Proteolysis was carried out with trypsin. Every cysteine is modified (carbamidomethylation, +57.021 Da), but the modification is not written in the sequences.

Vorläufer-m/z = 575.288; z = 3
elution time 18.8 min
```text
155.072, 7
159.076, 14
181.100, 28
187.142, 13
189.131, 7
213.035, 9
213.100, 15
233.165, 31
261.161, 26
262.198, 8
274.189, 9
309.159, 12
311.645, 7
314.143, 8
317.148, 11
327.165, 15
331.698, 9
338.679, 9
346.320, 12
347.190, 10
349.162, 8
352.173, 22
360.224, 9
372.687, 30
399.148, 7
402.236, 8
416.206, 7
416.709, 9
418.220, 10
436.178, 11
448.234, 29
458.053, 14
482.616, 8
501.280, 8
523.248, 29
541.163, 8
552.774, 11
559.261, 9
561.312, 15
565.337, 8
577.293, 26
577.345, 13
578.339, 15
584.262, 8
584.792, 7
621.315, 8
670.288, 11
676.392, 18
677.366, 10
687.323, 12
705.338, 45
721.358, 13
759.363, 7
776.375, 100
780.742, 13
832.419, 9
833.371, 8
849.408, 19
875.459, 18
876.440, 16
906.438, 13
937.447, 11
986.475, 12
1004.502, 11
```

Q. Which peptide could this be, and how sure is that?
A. LFFDPTQVAEQCRI, probability 99%

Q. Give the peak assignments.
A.
  233.165 a2
  261.161 b2
  327.165 int PTQ
  448.234 y3
  523.248 b4
  552.774 y9++
  559.261 y4-NH3
  687.323 y5-H2O
  705.338 y5
  721.358 b6
  776.375 y6
  849.408 b7
  986.475 y8-NH3

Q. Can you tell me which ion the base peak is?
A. The peak at m/z 776.375 belongs to y6, i.e. the last 6 residues (AEQCRI), charge 1+.